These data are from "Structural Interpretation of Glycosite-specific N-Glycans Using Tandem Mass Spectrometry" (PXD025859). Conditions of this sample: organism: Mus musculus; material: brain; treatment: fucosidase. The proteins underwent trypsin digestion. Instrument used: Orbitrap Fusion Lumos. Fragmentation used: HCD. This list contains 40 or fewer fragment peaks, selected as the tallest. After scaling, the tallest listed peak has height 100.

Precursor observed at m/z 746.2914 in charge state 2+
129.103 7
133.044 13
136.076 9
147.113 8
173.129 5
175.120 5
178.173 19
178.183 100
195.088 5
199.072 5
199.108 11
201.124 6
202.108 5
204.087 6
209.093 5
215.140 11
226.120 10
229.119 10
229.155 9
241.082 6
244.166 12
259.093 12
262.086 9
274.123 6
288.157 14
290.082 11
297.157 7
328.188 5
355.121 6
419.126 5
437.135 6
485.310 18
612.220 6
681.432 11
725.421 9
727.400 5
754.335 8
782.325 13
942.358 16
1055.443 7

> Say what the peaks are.
437.135: y3
195.088: b2
355.121: b3
612.220: b5
782.325: b7
942.358: b8
1055.443: b9
259.093: y2-H2O
419.126: y3-H2O
754.335: a7
133.044: Imm-C(cam)

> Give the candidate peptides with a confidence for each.
GHC[+57.0215]QEGLC[+57.0215]IC[+57.0215]EE
Reliability: 85%
Other possibilities: GHC[+57.0215]QEGLC[+57.0215]LC[+57.0215]EE (10%)
Mass alone cannot separate the I and L versions.